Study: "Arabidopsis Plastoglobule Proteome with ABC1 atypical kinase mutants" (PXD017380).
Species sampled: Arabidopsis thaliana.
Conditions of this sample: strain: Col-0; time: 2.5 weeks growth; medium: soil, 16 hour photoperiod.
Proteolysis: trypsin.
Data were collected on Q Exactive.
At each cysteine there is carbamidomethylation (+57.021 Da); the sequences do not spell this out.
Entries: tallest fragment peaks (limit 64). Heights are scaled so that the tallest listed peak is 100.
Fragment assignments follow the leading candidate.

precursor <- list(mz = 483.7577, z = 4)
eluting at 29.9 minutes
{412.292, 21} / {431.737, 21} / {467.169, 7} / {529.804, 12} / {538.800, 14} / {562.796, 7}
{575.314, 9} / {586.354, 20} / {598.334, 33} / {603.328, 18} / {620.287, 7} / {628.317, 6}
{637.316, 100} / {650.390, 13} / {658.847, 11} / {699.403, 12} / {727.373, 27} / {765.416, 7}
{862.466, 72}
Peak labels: 431.737 is y7^2, 529.804 is y9-H2O^2, 538.800 is y9^2, 598.334 is b5, 603.328 is y10^2, 620.287 is y5-NH3, 637.316 is y5, 658.847 is y11-H2O^2, 727.373 is b6, 765.416 is y6, 862.466 is y7
Best hit: VRNDLEETLPKPYMAR
Match probability: 0.90
Lower-ranked matches: n/a
Chemical formula: C84H138N24O26S
Monoisotopic mass: 1930.9935 Da
Explained intensity: 78%
Bonds covered: 6 of 15
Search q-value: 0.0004
From protein: Probable peroxygenase 3 (PXG3, O22788)
Residues: 23-38
Taxon: Arabidopsis thaliana
Residues whose order the peaks leave open: V1-L5, T8-L9, P12-R16